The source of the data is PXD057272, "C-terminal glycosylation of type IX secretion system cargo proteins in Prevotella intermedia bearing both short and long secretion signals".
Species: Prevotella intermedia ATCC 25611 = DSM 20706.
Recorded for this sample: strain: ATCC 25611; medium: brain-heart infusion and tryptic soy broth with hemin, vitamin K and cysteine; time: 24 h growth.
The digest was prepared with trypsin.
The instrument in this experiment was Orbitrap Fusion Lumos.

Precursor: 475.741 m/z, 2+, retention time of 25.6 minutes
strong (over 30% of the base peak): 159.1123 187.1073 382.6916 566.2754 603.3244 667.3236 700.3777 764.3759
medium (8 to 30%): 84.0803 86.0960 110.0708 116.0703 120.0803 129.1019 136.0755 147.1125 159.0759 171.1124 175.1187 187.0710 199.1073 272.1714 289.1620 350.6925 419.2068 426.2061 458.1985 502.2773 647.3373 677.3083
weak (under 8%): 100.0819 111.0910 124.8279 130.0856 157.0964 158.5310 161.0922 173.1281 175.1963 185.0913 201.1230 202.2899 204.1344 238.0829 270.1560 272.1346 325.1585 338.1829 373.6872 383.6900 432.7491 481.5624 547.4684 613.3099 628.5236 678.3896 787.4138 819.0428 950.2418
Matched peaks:
175.1187: y(1) +R
272.1714: y(2) +P
419.2068: y(3) +M[+15.9949]
566.2754: y(4) +F
667.3236: y(5) +T
764.3759: y(6) +P
382.6916: y(6)++
426.2061: y(7)++ +S
187.1073: b(2) +VS
502.2773: y(4)-CH4SO
603.3244: y(5)-CH4SO
325.1585: y(5)-H2O++
700.3777: y(6)-CH4SO
350.6925: y(6)-CH4SO++
373.6872: y(6)-H2O++
787.4138: y(7)-CH4SO
159.1123: a(2)
157.0964: int(SP-CO)
171.1124: int(PT-CO)
185.0913: int(SP)
199.1073: int(PT)
120.0803: imm. F
Best match: VSPTFM[+15.9949]PR [very strong]
Mods: oxidation on M6
Chemical formula: C42H67N11O12S
Share of listed intensity explained: 69%
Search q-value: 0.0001
Measured neutral mass: 949.467 Da
Order not shown by the fragments: none